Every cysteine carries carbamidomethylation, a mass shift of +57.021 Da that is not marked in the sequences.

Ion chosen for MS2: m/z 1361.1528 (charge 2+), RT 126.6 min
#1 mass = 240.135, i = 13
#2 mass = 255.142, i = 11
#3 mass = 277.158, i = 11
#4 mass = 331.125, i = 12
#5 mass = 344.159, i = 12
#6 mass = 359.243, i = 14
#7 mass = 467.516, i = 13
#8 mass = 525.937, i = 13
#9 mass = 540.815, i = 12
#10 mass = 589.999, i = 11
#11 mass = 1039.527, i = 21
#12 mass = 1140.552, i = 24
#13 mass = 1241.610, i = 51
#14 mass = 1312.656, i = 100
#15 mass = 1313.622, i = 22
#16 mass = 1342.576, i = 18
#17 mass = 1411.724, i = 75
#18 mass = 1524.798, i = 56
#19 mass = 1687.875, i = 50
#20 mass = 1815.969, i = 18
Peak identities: 359.243 (y3), 1039.527 (y10), 1241.610 (y12), 1312.656 (y13), 1411.724 (y14), 1524.798 (y15), 1687.875 (y16), 1815.969 (y17), 277.158 (internal YL), 331.125 (internal NTD), 344.159 (internal SGQA)
Best hit: SNTDSANTDKYLVATTSSSGQAYIAR (confidence 90%)
Modified residues: none; Elemental formula: C113H181N33O45; Matched intensity: 75%; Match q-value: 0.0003; Order taken from the database: S1-D9, S17-Y23, I24-R26

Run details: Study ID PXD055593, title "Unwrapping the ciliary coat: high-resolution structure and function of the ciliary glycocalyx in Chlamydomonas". Taxon: Chlamydomonas reinhardtii. Sample details: strain: M32; genotype: wild type; material: isolated cilia. The proteins underwent trypsin digestion. Peptides were fragmented with HCD and the spectra were recorded on Q Exactive HF.